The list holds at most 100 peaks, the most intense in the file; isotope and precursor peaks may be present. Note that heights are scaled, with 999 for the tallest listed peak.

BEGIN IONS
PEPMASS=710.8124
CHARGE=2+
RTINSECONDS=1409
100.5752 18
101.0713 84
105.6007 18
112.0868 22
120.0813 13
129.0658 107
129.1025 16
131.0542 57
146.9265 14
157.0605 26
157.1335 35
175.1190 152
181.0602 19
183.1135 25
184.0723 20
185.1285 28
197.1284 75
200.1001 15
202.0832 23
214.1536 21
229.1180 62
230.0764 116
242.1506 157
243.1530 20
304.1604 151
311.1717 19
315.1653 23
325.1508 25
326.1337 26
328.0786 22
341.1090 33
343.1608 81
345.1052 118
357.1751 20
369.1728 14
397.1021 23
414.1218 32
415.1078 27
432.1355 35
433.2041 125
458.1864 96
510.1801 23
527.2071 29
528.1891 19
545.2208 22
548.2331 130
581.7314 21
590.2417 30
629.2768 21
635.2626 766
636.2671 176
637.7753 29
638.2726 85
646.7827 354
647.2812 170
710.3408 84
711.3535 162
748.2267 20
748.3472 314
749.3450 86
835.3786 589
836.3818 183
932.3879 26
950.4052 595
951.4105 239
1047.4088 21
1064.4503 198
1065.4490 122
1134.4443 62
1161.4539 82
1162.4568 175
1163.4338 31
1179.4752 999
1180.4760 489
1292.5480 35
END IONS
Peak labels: 101.0713 is a2, 112.0868 is R-NH3 immonium, 129.0658 is b2, 157.1335 is AL-CO internal, 175.1190 is y1, 185.1285 is AL internal, 202.0832 is N(+0.98)N-CO internal, 214.1536 is a3, 229.1180 is LN(+0.98) internal, 230.0764 is N(+0.98)N internal, 242.1506 is b3, 243.1530 is b3 13C, 304.1604 is y2, 343.1608 is LN(+0.98)N internal, 345.1052 is N(+0.98)ND internal, 357.1751 is b4, 432.1355 is N(+0.98)NDS internal, 433.2041 is y3, 458.1864 is LN(+0.98)ND internal, 548.2331 is y4, 581.7314 is y10-NH3(2+), 590.2417 is y10(2+), 635.2626 is y5, 636.2671 is y5 13C, 637.7753 is y11-H2O(2+), 638.2726 is y11-NH3(2+), 646.7827 is y11(2+), 647.2812 is y11(2+) 13C, 748.3472 is y6, 749.3450 is y6 13C, 835.3786 is y7, 836.3818 is y7 13C, 932.3879 is y8-H2O, 950.4052 is y8, 951.4105 is y8 13C, 1064.4503 is y9, 1065.4490 is y9 13C, 1162.4568 is y10-NH3, 1179.4752 is y10, 1180.4760 is y10 13C, 1292.5480 is y11
Match: GALN(+0.98)NDSISDEER 99%
Modified residues: deamidation on N4
Chemical formula: C55H89N17O27
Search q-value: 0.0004
Protein: Carboxyl-terminal protease (Pden_2508, A1B501)
Taxon: Paracoccus denitrificans

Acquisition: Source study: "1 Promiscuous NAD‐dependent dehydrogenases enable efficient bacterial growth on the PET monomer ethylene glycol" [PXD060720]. The sample originates from Paracoccus denitrificans SD1. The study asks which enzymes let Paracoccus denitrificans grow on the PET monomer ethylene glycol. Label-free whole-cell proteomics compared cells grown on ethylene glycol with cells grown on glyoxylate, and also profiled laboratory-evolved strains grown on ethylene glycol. Conditions of this sample: material: cells. Protease used: trypsin. Instrument used: Orbitrap Exploris 480. Fragmentation used: HCD.